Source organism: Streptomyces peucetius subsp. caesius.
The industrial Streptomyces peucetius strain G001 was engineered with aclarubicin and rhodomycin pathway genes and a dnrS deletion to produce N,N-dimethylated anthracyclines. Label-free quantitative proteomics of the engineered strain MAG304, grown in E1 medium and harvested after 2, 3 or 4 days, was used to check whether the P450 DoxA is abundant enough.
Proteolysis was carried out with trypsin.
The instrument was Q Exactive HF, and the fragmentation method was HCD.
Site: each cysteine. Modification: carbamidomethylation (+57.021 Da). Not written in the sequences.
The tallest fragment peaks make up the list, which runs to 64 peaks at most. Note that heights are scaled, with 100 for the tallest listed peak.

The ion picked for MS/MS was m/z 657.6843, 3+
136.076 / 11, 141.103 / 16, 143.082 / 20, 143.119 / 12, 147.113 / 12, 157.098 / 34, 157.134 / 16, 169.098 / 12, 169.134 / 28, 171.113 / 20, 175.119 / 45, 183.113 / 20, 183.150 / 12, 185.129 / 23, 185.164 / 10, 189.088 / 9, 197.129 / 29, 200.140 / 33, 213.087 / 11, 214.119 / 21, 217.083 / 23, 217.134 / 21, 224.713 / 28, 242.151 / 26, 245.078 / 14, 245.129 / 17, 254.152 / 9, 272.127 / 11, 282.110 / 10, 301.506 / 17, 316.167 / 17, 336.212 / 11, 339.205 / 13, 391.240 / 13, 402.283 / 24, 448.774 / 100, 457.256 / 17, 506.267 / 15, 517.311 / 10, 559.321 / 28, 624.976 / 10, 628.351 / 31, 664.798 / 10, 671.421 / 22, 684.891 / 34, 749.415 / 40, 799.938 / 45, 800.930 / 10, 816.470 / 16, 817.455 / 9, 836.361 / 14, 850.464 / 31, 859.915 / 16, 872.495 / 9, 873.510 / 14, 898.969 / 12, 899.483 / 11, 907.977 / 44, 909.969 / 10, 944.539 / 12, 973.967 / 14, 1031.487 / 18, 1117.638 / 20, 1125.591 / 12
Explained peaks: {"157.098": "b2", "175.119": "y1", "272.127": "b3", "448.774": "y8^2+", "457.256": "y4", "628.351": "y11^2+", "684.891": "y12^2+", "749.415": "y13^2+", "799.938": "y14^2+", "850.464": "y15^2+", "898.969": "b17^2+", "907.977": "y16^2+", "1125.591": "y10-NH3"}
Top hit: GVDTTELIMDGLRIPANR 0.99
Calculated monoisotopic mass: 1970.0255 Da
Error: +2.8 ppm
Share of listed intensity explained: 36%
Cleavages seen: 9 of 17
Precursor neutral mass: 1970.031 Da
Order not shown by the fragments: G1-V2, I8-D10, G11-I14, P15-N17